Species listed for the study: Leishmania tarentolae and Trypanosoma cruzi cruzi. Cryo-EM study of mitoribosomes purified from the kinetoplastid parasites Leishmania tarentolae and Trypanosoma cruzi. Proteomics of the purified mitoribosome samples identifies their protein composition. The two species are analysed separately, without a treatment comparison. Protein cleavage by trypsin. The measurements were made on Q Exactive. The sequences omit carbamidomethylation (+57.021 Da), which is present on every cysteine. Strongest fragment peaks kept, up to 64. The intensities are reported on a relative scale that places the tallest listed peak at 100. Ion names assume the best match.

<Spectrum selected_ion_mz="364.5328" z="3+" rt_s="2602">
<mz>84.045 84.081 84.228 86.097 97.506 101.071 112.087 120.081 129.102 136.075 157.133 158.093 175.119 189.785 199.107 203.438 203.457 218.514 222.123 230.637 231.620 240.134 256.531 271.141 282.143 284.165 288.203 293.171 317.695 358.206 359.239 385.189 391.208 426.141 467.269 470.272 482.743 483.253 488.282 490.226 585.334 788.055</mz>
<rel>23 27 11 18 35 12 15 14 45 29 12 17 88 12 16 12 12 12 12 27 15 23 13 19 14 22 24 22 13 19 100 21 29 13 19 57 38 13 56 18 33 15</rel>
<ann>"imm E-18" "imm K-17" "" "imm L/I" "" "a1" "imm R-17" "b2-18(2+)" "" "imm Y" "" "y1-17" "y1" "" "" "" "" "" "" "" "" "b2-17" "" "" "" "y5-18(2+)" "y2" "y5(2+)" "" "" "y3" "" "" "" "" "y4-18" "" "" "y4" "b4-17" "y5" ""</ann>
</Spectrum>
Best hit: QKYSPEALR
How sure: confident, 99%
Formula: C48H78N14O15 | Monoisotopic mass: 1090.5771 Da | Precursor mass error: -0.5 ppm | Matched intensity: 57% | Bonds covered: 5 of 8 | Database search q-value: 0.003 | Order not shown by the fragments: Q1-S4